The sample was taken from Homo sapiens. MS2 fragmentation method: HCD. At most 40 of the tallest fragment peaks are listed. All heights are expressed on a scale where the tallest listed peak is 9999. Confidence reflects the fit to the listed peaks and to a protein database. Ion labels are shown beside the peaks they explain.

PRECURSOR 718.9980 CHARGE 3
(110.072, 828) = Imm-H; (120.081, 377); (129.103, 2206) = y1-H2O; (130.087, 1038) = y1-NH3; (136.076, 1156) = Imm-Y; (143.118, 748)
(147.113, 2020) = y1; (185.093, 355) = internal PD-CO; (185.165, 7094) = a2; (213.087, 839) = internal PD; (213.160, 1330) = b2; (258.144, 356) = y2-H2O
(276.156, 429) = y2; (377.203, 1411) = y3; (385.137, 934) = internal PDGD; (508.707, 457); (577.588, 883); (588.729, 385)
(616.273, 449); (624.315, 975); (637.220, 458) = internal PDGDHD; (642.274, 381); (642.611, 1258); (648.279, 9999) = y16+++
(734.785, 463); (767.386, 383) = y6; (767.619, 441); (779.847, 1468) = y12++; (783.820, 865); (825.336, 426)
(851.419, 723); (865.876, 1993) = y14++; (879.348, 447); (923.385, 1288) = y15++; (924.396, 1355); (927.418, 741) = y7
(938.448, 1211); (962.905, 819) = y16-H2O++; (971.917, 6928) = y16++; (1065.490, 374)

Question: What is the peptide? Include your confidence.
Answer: VIPDGDHDLEHC[+57.0215]QYVTEK (0.99)